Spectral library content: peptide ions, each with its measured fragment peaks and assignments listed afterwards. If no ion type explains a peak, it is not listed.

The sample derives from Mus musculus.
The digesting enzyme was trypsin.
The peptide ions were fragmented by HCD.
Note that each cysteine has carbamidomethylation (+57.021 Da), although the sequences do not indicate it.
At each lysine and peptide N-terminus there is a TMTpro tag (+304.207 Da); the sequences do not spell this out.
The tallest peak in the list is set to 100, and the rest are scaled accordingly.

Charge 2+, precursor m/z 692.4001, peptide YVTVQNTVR
158.0922	16	y1-NH3
175.1188	89	y1
257.1608	16	y2-NH3
274.1870	12	y2
305.2136	16	tag ion
375.2327	17	y3
440.2827	27	a1
468.2780	73	b1
472.2511	14	y4-NH3
489.2772	10	y4
567.3468	44	b2
600.3079	9	y5-NH3
617.3381	17	y5
650.3830	12	b3-H2O
668.3945	49	b3
683.3943	37	precursor-H2O 2+
683.8854	24	precursor-NH3 2+
716.4036	17	y6
749.4501	10	b4-H2O
767.4611	58	b4
817.4518	55	y7
895.5208	44	b5
916.5202	100	y8
1009.5629	22	b6
1092.5990	12	b7-H2O
1110.6095	25	b7
1191.6661	10	b8-H2O
Assignment confidence: 99%

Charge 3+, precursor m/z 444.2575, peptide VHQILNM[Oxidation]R
158.0923	5	y1-NH3
175.1189	16	y1
258.1560	5	y2-CH4SO
266.1248	6	int HQ
271.1745	25	b2 2+
305.2144	12	tag ion
335.2037	69	b3 2+
372.1989	17	y3-CH4SO
376.2879	21	a1
391.7458	12	b4 2+
404.2827	100	b1
422.9249	19	precursor-CH4SO 3+
432.2458	8	y7-CH4SO 2+
436.1972	13	y3
438.5825	10	precursor-NH3 3+
464.2450	5	y7 2+
485.2831	59	y4-CH4SO
513.3469	16	a2
541.3418	73	b2
549.2816	32	y4
598.3669	62	y5-CH4SO
662.3651	23	y5
669.3997	5	b3
726.4254	39	y6-CH4SO
790.4243	12	y6
863.4849	8	y7-CH4SO
Assignment confidence: 99%

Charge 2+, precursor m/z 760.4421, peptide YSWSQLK
305.2141	33	tag ion
440.2829	29	a1
451.3203	90	y1
468.2783	79	b1
527.3147	6	a2
537.2994	7	b2-H2O
555.3102	50	b2
564.4044	48	y2
675.4366	9	y3-NH3
692.4631	31	y3
713.3954	21	a3
723.3796	14	b3-H2O
741.3892	42	b3
751.4375	35	precursor-H2O 2+
751.9297	20	precursor-NH3 2+
779.4947	76	y4
800.4290	6	a4
810.4069	6	b4-H2O
828.4212	43	b4
928.4855	13	a5
938.4686	18	b5-H2O
956.4799	77	b5
965.5744	46	y5
1034.5930	4	y6-H2O
1041.5698	9	a6
1052.6063	100	y6
1069.5642	72	b6
Assignment confidence: 99%

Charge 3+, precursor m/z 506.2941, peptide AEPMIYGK
136.0757	100	immonium Y
305.2141	13	tag ion
376.2516	16	b1
451.3208	39	y1
477.2999	4	a2
508.3415	77	y2
602.3472	16	b3
671.4050	45	y3
705.3927	17	a4
733.3873	73	b4
784.4882	6	y4
818.4756	7	a5
846.4703	11	b5
Assignment confidence: 99%